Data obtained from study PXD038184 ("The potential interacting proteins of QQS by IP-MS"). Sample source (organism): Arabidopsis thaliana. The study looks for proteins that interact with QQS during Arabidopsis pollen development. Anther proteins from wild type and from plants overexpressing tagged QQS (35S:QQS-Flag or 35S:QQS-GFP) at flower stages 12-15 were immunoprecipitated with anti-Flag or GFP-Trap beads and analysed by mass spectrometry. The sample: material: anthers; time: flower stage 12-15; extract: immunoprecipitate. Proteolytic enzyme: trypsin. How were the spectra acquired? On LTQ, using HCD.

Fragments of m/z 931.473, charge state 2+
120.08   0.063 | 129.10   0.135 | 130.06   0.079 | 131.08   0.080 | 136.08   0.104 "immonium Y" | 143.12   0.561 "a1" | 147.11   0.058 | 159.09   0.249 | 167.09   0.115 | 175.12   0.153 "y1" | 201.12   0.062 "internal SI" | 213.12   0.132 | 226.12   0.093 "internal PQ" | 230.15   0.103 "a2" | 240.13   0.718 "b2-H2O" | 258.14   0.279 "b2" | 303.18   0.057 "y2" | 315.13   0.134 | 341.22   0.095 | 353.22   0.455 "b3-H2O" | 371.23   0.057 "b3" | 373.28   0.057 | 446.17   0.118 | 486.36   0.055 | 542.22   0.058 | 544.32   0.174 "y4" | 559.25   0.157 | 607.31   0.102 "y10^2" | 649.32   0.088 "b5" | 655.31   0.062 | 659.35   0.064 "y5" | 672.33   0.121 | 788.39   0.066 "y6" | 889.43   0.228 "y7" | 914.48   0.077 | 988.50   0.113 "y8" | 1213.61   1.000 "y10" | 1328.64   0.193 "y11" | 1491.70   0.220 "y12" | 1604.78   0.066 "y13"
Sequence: [Carbamidomethyl]-LSIYDPQVTEDQIQR (0.70); else other (0.30)
Precursor neutral mass: 1860.931 Da